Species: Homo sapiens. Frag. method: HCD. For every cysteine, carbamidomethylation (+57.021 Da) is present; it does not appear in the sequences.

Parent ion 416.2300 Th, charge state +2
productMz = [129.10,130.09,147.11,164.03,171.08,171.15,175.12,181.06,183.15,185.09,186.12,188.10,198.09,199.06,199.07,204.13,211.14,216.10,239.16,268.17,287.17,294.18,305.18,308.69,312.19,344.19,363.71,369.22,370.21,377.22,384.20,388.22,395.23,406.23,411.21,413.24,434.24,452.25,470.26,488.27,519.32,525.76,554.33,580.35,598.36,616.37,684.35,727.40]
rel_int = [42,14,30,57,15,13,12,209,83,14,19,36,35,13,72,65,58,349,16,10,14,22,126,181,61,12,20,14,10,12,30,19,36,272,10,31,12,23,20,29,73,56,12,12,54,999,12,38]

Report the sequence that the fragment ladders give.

The precursor's neutral mass is 830.445 Da, given m/z 416.2300 and charge 2+.

y series (read from the C-terminus; start 19.018, water plus a proton):
y1 147.11: +128.09 = K
y2 204.13: +57.02 = G
y3 305.18: +101.05 = T
y4 406.23: +101.05 = T
y5 519.32: +113.09 = L/I
y6 616.37: +97.05 = P
From the last y ion to the intact peptide (MH+): 215.08 = tentatively N + T, or Q + S, order unknown

Putting the steps together: {215.08}PLTTGK. This is not a full sequence. L = Leu or Ile.

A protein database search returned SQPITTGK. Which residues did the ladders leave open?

215.08: SQ, 215.091 by calculation
Total: 830.450 Da calculated, 830.445 Da from the precursor.

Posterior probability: 90%
Labelled peaks: 147.11 y1 | 204.13 y2 | 305.18 y3 | 406.23 y4 | 519.32 y5 | 616.37 y6 | 308.69 y6++ | 216.10 b2 | 129.10 y1-H2O | 130.09 y1-NH3 | 186.12 y2-H2O | 287.17 y3-H2O | 388.22 y4-H2O | 598.36 y6-H2O | 727.40 y7-NH3 | 363.71 y7-H2O++ | 198.09 b2-H2O | 199.07 b2-NH3 | 188.10 a2 | 183.15 internal-PI-CO | 211.14 internal-PI | 294.18 internal-PIT-H2O | 312.19 internal-PIT | 413.24 internal-PITT | 470.26 internal-PITTG